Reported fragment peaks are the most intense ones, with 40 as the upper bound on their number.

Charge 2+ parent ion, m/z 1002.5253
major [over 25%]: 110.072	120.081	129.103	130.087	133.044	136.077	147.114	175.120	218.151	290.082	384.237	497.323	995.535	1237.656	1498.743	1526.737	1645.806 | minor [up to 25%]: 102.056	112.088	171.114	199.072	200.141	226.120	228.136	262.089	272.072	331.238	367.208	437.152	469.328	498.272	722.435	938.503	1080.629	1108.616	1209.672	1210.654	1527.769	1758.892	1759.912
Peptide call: LNRIPQSEGLEC[Carbamidomethyl]EFLAK (99%)
Calculated mass: 2003.0146 Da
Intensity explained: 83%
Bonds covered: 12 of 16
Order not shown by the fragments: L1-N2, P5-Q6, S7-E8, C12-E13
Ions assigned: immonium F 120.081, y2 218.151, y1-H2O 129.103, b3 384.237, y1 147.114, int(EC[Carbamidomethyl]) 290.082, y1-NH3 130.087, b4 497.323, a13 1498.743, immonium C(cam) 133.044, b9 995.535, b11 1237.656, b13 1526.737, immonium E 102.056, int(PQ) 226.120, a11 1209.672, b8 938.503, a10 1080.629, b6 722.435, a2 200.141, b10 1108.616, y3 331.238, a4 469.328, int(EC[Carbamidomethyl]-H2O) 272.072, b3-NH3 367.208, b9++ 498.272, int(C[Carbamidomethyl]EF) 437.152, int(EC[Carbamidomethyl]-CO) 262.089, y15-H2O 1758.892, immonium R-NH3 112.088, b2 228.136, int(GL) 171.114

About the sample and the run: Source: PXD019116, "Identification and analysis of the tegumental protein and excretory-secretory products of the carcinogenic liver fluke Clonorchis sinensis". Organisms in this study: Rattus norvegicus and Clonorchis sinensis. Proteins in urea lysis buffer were acetone precipitated, reduced, alkylated and trypsin digested, then desalted on Strata X SPE. NanoLC (EASY-nLC 1000, C18) coupled to an LTQ Orbitrap Elite, data-dependent top-20 HCD. Recorded for this sample: time: adult stage. The protein sample was treated with trypsin for digestion. Measured on LTQ Orbitrap Elite.